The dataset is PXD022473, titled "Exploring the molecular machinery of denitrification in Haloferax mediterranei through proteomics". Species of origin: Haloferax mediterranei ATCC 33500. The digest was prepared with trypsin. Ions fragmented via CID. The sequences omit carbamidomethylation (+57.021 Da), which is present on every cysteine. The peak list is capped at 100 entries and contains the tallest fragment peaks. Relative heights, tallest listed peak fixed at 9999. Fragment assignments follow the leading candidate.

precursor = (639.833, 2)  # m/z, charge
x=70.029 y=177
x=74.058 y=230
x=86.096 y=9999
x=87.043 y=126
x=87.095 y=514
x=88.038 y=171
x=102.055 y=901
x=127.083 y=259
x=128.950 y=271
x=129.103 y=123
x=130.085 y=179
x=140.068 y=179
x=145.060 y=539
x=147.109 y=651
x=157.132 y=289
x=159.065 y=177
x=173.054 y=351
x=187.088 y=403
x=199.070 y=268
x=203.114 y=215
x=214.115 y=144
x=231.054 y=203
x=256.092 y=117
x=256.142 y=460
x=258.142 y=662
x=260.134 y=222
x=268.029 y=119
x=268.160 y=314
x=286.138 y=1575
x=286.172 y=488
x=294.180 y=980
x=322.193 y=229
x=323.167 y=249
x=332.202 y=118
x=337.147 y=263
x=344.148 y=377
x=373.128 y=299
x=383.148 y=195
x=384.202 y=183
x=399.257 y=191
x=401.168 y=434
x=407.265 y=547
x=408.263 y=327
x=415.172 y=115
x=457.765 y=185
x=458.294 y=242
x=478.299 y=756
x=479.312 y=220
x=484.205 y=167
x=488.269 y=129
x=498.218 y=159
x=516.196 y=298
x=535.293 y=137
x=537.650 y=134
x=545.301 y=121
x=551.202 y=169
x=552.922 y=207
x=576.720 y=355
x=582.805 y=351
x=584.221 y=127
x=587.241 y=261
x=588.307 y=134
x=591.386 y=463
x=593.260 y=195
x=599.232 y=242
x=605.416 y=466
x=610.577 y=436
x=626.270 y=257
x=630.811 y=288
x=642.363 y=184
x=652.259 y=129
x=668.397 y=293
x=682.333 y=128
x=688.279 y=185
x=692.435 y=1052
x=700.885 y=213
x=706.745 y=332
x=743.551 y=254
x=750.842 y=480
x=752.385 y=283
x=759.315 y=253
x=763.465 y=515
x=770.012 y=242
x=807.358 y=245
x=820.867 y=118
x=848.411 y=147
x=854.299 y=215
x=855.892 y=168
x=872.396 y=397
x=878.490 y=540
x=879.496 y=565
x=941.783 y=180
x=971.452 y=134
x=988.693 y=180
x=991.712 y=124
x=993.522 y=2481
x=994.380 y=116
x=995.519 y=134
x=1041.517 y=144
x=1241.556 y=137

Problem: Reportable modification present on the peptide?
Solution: No reportable modification.

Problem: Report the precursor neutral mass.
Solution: The calculation (m/z − 1.00728) × 2 returns 1277.651 Da.

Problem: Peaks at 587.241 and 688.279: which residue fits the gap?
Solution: That is a gap of 101.038, so it matches threonine (T) (residue mass 101.048).

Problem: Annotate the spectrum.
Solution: [(86.096, "imm L/I"), (993.522, "y9"), (286.138, "b3"), (692.435, "y6"), (294.180, "y2"), (478.299, "y4"), (258.142, "a3"), (879.496, "y8 M+1"), (407.265, "y3"), (878.490, "y8"), (145.060, "a2"), (763.465, "y7"), (591.386, "y5"), (401.168, "b4"), (872.396, "b9"), (173.054, "b2"), (516.196, "b5"), (587.241, "b6"), (74.058, "imm T"), (399.257, "int. TLAL"), (688.279, "b7"), (130.085, "y1-NH3"), (88.038, "a1"), (488.269, "y9-H2O 2+"), (129.103, "y1-H2O"), (545.301, "y10-NH3 2+")]

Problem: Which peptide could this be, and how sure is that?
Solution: DGIDDATLALFK
How sure: confident
Other contenders: none